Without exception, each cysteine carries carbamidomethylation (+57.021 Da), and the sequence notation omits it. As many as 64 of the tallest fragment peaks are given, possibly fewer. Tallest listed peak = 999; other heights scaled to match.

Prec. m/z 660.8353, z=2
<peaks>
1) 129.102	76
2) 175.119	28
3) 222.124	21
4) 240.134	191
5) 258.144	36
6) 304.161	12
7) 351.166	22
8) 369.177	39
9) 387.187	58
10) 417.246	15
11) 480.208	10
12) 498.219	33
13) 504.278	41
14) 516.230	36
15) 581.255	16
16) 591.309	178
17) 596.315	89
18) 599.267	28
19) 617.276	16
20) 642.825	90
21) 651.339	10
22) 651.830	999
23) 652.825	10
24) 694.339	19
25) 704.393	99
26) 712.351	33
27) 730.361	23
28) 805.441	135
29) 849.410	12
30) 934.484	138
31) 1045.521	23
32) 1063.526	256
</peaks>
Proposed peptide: EKEETISSLER
How sure: very strong, 99%
Other possibilities: none found
Precursor error: -0.6 ppm; Share of listed intensity explained: 90%; Bond coverage: 10 of 10; Residues the ladder does not order: none
Annotated peaks: 175.119 y1 | 240.134 b2-H2O | 258.144 b2 | 304.161 y2 | 369.177 b3-H2O | 387.187 b3 | 417.246 y3 | 498.219 b4-H2O | 504.278 y4 | 516.230 b4 | 591.309 y5 | 596.315 y10^2+ | 599.267 b5-H2O | 617.276 b5 | 651.830 p-H2O^2+ | 704.393 y6 | 712.351 b6-H2O | 730.361 b6 | 805.441 y7 | 934.484 y8 | 1045.521 y9-H2O | 1063.526 y9

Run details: Recorded for this sample: run type: standard. Fragmentation | HCD. The peptides are synthetic standards.